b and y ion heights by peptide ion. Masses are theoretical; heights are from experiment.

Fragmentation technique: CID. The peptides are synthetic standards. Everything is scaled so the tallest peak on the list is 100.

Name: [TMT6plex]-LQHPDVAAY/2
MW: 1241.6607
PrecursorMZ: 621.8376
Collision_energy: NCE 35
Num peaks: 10
253.12 1 y2
410.73 21 b5²⁺
460.26 33 b6²⁺
471.31 2 b2
495.78 90 b7²⁺
531.30 100 b8²⁺
608.37 22 b3
635.30 7 y6
820.45 3 b5
919.52 2 b6

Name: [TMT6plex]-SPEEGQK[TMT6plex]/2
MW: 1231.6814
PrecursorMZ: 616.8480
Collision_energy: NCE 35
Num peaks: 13
317.20 44 b1
376.28 18 y1
414.26 2 b2
458.75 15 y6²⁺
504.33 4 y2
543.30 24 b3
561.36 40 y3
672.34 30 b4
690.40 27 y4
729.36 4 b5
819.44 5 y5
857.42 12 b6
916.49 100 y6

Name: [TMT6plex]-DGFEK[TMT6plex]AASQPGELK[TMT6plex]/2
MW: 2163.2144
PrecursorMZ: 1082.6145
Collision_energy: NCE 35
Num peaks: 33
345.20 5 b1
376.28 8 y1
489.36 11 y2
549.29 2 b3
589.33 1 b7²⁺
632.85 1 b8²⁺
675.42 3 y4
678.33 5 b4
696.88 7 b9²⁺
743.95 10 y10²⁺
772.48 44 y5
773.92 11 b11²⁺
808.47 2 y11²⁺
838.44 10 b12²⁺
882.01 4 y12²⁺
894.98 5 b13²⁺
900.54 3 y6
910.52 100 y13²⁺
987.57 9 y7
1035.59 13 b5
1058.60 8 y8
1106.62 8 b6
1129.64 7 y9
1177.66 11 b7
1264.69 6 b8
1392.75 24 b9
1486.90 4 y10
1489.81 2 b10
1546.83 1 b11
1615.94 2 y11
1675.87 7 b12
1788.95 5 b13
1820.03 6 y13

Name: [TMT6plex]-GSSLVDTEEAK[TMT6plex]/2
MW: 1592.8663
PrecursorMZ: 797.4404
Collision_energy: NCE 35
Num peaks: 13
287.19 1 b1
374.22 3 b2
376.28 13 y1
447.31 22 y2
461.26 7 b3
574.34 17 b4
576.36 19 y3
610.83 1 y9²⁺
654.35 1 y10²⁺
673.41 23 b5
705.40 7 y4
788.44 100 b6
806.45 47 y5

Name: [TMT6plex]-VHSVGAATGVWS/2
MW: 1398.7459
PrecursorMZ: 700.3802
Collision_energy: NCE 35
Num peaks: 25
292.13 8 y2
329.24 2 b1
391.20 7 y3
426.25 13 b7²⁺
448.22 1 y4
466.30 3 b2
476.77 6 b8²⁺
505.29 65 b9²⁺
536.26 1 y11²⁺
549.27 3 y5
553.33 2 b3
554.82 100 b10²⁺
620.30 3 y6
647.86 43 b11²⁺
652.40 8 b4
691.34 36 y7
709.42 2 b5
748.36 2 y8
780.46 7 b6
851.49 11 b7
934.46 4 y10
952.54 5 b8
1009.56 4 b9
1071.52 1 y11
1108.63 26 b10

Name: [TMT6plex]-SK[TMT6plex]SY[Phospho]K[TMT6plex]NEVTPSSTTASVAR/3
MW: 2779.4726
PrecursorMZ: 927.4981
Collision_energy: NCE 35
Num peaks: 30
345.22 1 y3
432.26 2 y4
503.29 2 y5
604.34 3 y6
674.46 5 b2
681.39 3 b5²⁺
705.39 4 y7
738.41 18 b6²⁺
761.49 2 b3
792.42 6 y8
802.94 21 b7²⁺
852.47 32 b8²⁺
879.45 5 y9
888.99 100 y15²⁺
902.99 12 b9²⁺
976.51 55 y10
995.04 1 b11²⁺
1004.52 2 b4
1010.50 4 y16²⁺
1038.55 1 b12²⁺
1054.02 9 y17²⁺
1077.55 26 y11
1139.60 1 b14²⁺
1176.62 19 y12
1218.64 5 b16²⁺
1232.65 5 y18²⁺
1268.17 7 b17²⁺
1303.69 21 b18²⁺
1305.66 6 y13
1419.71 2 y14

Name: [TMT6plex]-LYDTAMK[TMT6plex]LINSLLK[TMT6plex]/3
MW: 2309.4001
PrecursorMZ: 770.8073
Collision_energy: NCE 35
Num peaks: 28
343.25 11 b1
376.28 21 y1
458.81 3 y6²⁺
489.36 20 y2
506.32 7 b2
602.44 11 y3
621.34 59 b3
641.37 44 b7²⁺
689.48 18 y4
693.98 12 y8²⁺
697.91 63 b8²⁺
722.39 5 b4
754.45 39 b9²⁺
759.50 9 y9²⁺
793.43 5 b5
795.01 7 y10²⁺
803.52 35 y5
811.47 32 b10²⁺
845.54 100 y11²⁺
854.99 26 b11²⁺
903.05 24 y12²⁺
911.53 20 b12²⁺
916.60 19 y6
924.47 6 b6
968.07 23 b13²⁺
984.58 40 y13²⁺
1029.69 12 y7
1281.73 1 b7

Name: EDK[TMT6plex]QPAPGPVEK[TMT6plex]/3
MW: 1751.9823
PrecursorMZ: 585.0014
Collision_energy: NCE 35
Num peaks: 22
351.22 11 y4²⁺
376.28 6 y1
379.73 2 y5²⁺
414.23 2 b5²⁺
428.26 100 y6²⁺
449.75 19 b6²⁺
498.27 3 b7²⁺
505.32 10 y2
512.31 11 y8²⁺
526.78 5 b8²⁺
575.31 3 b9²⁺
576.33 3 y9²⁺
602.33 2 b3
604.39 2 y3
624.84 2 b10²⁺
689.36 2 b11²⁺
701.44 8 y4
730.39 7 b4
758.46 5 y5
855.51 34 y6
898.48 31 b6
1023.60 1 y8

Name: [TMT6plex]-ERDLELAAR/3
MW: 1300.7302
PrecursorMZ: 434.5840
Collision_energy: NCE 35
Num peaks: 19
175.12 21 y1
215.64 2 y4²⁺
246.16 7 y2
258.16 13 b2²⁺
280.16 31 y5²⁺
315.67 100 b3²⁺
317.19 30 y3
359.21 8 b1
372.22 10 b4²⁺
430.28 35 y4
472.27 16 y8²⁺
493.28 22 b6²⁺
515.31 10 b2
528.80 71 b7²⁺
559.32 23 y5
564.32 56 b8²⁺
630.34 2 b3
672.40 34 y6
787.43 5 y7

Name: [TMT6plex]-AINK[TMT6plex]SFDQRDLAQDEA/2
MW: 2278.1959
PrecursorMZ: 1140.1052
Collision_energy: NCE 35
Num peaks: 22
414.29 3 b2
528.33 1 b3
759.94 5 b9²⁺
817.46 30 b10²⁺
874.00 4 b11²⁺
876.44 2 y13²⁺
885.59 7 b4
909.52 10 b12²⁺
917.43 4 y8
933.46 3 y14²⁺
972.62 4 b5
973.55 14 b13²⁺
990.01 2 y15²⁺
1031.06 100 b14²⁺
1045.49 48 y9
1095.58 21 b15²⁺
1119.69 4 b6
1234.72 91 b7
1362.78 3 b8
1394.62 4 y12
1518.88 1 b9
1633.91 2 b10

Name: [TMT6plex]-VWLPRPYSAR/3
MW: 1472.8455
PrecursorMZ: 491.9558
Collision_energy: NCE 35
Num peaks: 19
175.12 16 y1
248.63 2 y4²⁺
297.16 9 y5²⁺
329.24 21 b1
333.19 7 y3
375.21 2 y6²⁺
423.73 12 y7²⁺
441.28 74 b5²⁺
480.27 13 y8²⁺
496.25 4 y4
515.32 41 b2
571.34 10 b7²⁺
573.31 41 y9²⁺
593.30 100 y5
614.86 40 b8²⁺
628.40 55 b3
650.37 81 b9²⁺
725.45 1 b4
846.46 1 y7

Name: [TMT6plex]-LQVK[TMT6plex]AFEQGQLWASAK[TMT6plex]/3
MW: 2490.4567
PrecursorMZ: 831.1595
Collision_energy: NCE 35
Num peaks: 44
343.25 15 b1
376.28 45 y1
396.23 4 y5²⁺
447.31 16 y2
452.78 5 y6²⁺
464.32 11 b4²⁺
471.31 8 b2
499.84 11 b5²⁺
516.81 4 y7²⁺
534.34 51 y3
545.32 7 y8²⁺
570.38 11 b3
573.38 16 b6²⁺
605.38 66 y4
637.90 49 b7²⁺
673.87 3 y10²⁺
701.93 54 b8²⁺
730.44 28 b9²⁺
747.40 5 y11²⁺
782.92 9 y12²⁺
791.46 84 y5
851.01 100 b11²⁺
904.55 46 y6
927.64 8 b4
944.05 42 b12²⁺
961.55 11 y13²⁺
979.57 66 b13²⁺
998.68 27 b5
1011.08 4 y14²⁺
1023.08 20 b14²⁺
1032.60 7 y7
1058.60 12 b15²⁺
1075.11 28 y15²⁺
1089.63 20 y8
1145.74 7 b6
1217.68 12 y9
1274.79 8 b7
1346.73 5 y10
1402.85 4 b8
1459.87 3 b9
1493.80 1 y11
1564.83 3 y12
1587.93 1 b10
1701.01 1 b11